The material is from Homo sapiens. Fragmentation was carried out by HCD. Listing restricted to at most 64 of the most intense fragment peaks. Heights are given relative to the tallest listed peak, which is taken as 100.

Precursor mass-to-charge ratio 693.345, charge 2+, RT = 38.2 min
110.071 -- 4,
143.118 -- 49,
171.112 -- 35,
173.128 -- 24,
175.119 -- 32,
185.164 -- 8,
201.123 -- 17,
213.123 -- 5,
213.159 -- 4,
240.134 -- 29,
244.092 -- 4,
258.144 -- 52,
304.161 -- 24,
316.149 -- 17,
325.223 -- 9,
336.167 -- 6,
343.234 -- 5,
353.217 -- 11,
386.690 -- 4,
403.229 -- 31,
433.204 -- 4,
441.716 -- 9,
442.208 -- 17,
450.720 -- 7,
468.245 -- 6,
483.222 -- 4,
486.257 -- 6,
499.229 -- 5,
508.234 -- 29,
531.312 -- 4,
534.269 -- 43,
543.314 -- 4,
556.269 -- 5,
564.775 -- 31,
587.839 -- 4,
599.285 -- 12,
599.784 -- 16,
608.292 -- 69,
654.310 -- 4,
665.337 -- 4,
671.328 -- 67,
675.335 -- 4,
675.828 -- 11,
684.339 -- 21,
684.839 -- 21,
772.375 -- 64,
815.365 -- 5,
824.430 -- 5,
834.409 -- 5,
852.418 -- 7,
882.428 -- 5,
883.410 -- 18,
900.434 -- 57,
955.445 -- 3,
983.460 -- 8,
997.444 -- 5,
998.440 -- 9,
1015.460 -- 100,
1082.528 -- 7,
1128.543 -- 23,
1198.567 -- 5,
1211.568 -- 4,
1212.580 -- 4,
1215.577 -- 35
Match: GLSLDQTHMVER, 0.99
Modified residues: none
Elemental formula: C57H96N18O20S
From protein: Exostosin-2 (EXT2, Q93063)
Location: 662-673
Protein's organism: Homo sapiens
Precursor neutral mass: 1384.675 Da
Residues whose order the peaks leave open: G1-L2
Matched peaks: H immonium 110.071; a2 143.118; b2 171.112; int. LS-CO 173.128; y1 175.119; int. LS 201.123; b3-H2O 240.134; int. DQ 244.092; b3 258.144; y2 304.161; int. SLD 316.149; b4-H2O 353.217; y6²⁺ 386.690; y3 403.229; y7-H2O²⁺ 441.716; y7-NH3²⁺ 442.208; y7²⁺ 450.720; b5-H2O 468.245; b5 486.257; y8-H2O²⁺ 499.229; y8²⁺ 508.234; y4 534.269; y9²⁺ 564.775; y10-H2O²⁺ 599.285; y10-NH3²⁺ 599.784; y10²⁺ 608.292; y5 671.328; parent-H2O²⁺ 684.339; parent-H2O²⁺+i 684.839; y6 772.375; a8 824.430; b8-H2O 834.409; b8 852.418; y7-H2O 882.428; y7-NH3 883.410; y7 900.434; b9 983.460; y8-H2O 997.444; y8-NH3 998.440; y8 1015.460; b10 1082.528; y9 1128.543; b11 1211.568; b11+i 1212.580; y10 1215.577